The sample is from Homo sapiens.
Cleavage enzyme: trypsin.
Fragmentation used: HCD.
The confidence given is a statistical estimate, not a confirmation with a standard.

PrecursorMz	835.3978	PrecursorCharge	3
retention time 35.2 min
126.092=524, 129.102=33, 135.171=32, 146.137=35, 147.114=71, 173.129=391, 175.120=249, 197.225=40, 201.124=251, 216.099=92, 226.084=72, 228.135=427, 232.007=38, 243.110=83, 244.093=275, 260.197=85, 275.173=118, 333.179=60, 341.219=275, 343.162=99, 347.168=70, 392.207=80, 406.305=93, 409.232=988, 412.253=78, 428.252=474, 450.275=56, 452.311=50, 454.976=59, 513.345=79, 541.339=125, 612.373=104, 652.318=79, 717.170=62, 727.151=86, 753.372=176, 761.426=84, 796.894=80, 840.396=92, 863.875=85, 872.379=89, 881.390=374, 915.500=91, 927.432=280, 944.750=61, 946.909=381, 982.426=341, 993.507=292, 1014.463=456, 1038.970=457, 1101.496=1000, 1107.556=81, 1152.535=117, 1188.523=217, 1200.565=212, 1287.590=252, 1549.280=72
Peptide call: (ac)-SLGKLAMGSDSQSVSSSSTQDPHR (favoured) / SLGK(ac)LAMGSDSQSVSSSSTQDPHR (outside chance)
Protein match: Beta-galactoside alpha-2,6-sialyltransferase 1 (ST6GAL1, P15907)
Protein positions: 50-73
Organism: Homo sapiens
Measured neutral mass: 2503.172 Da
Ions assigned for the leading candidate:
  175.120 y1
  409.232 y3
  652.318 y5
  753.372 y6
  840.396 y7
  927.432 y8
  1014.463 y9
  1101.496 y10
  1200.565 y11
  1287.590 y12
  881.390 y17²⁺
  946.909 y18²⁺
  982.426 y19²⁺
  1038.970 y20²⁺
  428.252 b4
  541.339 b5
  612.373 b6
  392.207 y3-NH3
  872.379 y17-H2O²⁺
  513.345 a5
  216.099 int SQ
  244.093 int QD